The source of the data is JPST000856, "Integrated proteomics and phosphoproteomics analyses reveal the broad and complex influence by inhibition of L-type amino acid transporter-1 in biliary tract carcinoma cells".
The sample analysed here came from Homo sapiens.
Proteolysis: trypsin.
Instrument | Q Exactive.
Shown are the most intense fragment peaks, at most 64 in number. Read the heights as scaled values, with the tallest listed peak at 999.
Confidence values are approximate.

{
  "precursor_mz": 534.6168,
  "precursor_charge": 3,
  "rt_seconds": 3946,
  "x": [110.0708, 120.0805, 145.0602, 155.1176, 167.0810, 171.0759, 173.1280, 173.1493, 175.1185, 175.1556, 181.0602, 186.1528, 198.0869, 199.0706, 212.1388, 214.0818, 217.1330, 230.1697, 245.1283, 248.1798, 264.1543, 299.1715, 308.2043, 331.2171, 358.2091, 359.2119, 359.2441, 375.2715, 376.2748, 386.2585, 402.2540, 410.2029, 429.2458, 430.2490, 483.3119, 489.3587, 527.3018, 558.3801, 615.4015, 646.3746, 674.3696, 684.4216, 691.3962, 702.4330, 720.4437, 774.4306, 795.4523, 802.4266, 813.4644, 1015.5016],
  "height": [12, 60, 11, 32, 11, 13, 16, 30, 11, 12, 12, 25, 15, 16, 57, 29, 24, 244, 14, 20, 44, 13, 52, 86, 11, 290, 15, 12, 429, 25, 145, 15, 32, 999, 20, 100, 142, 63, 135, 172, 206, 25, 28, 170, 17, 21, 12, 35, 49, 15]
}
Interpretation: (tmt)-EAPFQSGS(ph)LK(tmt) (0.98)
Mods: a TMT 6/10/11-plex tag on the N-terminus, phosphorylation on S8 and a TMT 6/10/11-plex tag on K10 | Formula: C63[13C]8H115N14[15N]2O23P | Error: +1.1 ppm | Bond coverage: 7 of 9 | Protein: Ras association domain-containing protein 8 (RASSF8, Q8NHQ8) | Organism: Homo sapiens | Residues whose order the peaks leave open: S6-S8
What each peak is: 430.2490 (b2), 376.2748 (y1), 359.2119 (b1), 230.1697 (cleaved tag), 674.3696 (b4), 646.3746 (a4), 702.4330 (y5-H3PO4), 402.2540 (a2), 527.3018 (b3), 615.4015 (y4-H3PO4), 489.3587 (y2), 331.2171 (a1), 558.3801 (y3-H3PO4), 120.0805 (Imm-F), 308.2043 (y4-H3PO4++), 802.4266 (b5), 217.1330 (int(PF-CO)), 774.4306 (a5), 359.2441 (y1-NH3), 1015.5016 (b8-H3PO4), 245.1283 (int(PF)), 145.0602 (int(SG))